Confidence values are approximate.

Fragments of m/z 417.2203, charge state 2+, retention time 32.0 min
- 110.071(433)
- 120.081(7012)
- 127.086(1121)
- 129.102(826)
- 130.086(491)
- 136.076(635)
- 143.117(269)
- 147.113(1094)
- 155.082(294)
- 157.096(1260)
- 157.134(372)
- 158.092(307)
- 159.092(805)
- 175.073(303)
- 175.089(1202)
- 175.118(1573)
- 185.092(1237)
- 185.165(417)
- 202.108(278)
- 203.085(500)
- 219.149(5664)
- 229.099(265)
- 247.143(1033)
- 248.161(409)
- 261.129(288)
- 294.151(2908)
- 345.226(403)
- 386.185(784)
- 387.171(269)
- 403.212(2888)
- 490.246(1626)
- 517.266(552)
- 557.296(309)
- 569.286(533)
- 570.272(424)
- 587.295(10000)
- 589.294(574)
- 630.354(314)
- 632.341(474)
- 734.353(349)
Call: VFPSPMR (99%)
Calculated mass: 832.4265 Da
Precursor error: -0.6 ppm
Bond coverage: 4 of 6
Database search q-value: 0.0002
Neutral mass: 832.426 Da
Labelled peaks: {"175.118": "y(1)", "403.212": "y(3)", "490.246": "y(4)", "587.295": "y(5)", "294.151": "y(5)^2", "247.143": "b(2)", "158.092": "y(1)-17", "386.185": "y(3)-17", "569.286": "y(5)-18", "570.272": "y(5)-17", "219.149": "a(2)", "157.096": "int PS-28", "185.092": "int PS", "229.099": "int PM", "120.081": "imm(F)"}

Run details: The study's record names Homo sapiens and Mus musculus. Cleaved with trypsin. Note that fragmentation was by HCD.